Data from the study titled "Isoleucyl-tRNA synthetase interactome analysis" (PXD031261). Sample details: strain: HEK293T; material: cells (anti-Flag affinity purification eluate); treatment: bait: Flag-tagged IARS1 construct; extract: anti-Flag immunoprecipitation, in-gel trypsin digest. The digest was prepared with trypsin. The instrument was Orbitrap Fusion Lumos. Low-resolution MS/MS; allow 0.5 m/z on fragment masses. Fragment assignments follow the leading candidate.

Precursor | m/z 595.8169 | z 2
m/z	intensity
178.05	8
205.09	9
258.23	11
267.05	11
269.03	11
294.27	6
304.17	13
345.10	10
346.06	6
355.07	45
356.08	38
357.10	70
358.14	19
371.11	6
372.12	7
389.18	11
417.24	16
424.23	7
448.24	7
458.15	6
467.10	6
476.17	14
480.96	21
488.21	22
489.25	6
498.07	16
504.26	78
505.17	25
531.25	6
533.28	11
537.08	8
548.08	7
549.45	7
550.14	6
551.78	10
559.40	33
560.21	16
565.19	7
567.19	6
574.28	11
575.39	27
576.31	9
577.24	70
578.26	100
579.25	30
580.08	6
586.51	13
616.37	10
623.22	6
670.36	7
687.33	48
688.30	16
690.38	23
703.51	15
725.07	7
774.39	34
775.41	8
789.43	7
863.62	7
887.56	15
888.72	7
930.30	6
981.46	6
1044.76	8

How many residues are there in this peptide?
Number of residues: 11.

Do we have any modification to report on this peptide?
Yes; oxidation on M2 and oxidation on M10.

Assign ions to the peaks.
y4: 504.26
b7: 687.33
y7: 774.39
y5: 575.39
y4 13C: 505.17
b5: 488.21
b7 13C: 688.30
b4: 417.24
y8: 887.56
y6: 703.51
b3: 304.17
a4 or y3-H2O: 389.18
b6: 616.37
y5 13C: 576.31
b2: 205.09
y7 13C: 775.41
b7-NH3: 670.36
y8 13C: 888.72
y2: 294.27
b5 13C: 489.25

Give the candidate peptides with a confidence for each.
GM[Oxidation]VLAQAPIM[Oxidation]K [0.99]

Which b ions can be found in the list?
b2, b3, b4, b5, b6 and b7.